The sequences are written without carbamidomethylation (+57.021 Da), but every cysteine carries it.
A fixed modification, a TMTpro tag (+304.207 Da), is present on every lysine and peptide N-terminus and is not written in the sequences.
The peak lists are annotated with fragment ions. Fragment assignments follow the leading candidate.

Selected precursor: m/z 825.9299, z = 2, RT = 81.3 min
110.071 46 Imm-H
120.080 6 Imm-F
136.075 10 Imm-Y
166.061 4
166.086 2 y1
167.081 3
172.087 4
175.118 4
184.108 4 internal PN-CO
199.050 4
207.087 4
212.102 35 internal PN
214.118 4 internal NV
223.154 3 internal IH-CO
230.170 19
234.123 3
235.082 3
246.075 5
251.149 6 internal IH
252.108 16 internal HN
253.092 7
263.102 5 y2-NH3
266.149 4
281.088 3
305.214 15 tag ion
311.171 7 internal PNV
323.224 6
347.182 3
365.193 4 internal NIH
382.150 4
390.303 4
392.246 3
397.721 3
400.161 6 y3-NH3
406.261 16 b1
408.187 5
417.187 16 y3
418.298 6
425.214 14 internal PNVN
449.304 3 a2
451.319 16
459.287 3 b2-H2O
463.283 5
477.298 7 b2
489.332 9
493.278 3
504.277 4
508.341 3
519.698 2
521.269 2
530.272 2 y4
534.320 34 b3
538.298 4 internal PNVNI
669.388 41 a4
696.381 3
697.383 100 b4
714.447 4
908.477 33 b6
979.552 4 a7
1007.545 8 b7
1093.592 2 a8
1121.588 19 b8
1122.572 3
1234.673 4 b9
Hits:
1. TAGYPNVNIHNF [99%]
PTMs: only the fixed ones
Share of listed intensity explained: 76%
Protein's organism: Mus musculus
Residues whose order the peaks leave open: P5-N6, H10-N11

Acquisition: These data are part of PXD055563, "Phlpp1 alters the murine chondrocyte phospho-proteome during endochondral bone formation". Sample organism: Mus musculus. The study asks whether the phosphatases Phlpp1 and Phlpp2 regulate endochondral ossification and how their loss changes chondrocyte signaling. Chondrocytes from wild type, Phlpp1-/-, Phlpp2-/- and Phlpp1/2 double knockout mice were profiled by TMTpro-multiplexed total and phospho-proteomics, alongside transcriptomics. Experimental condition: material: chondrocytes; extract: total protein (unenriched); fraction: 04. The protease used was trypsin. The instrument was Orbitrap Fusion Lumos.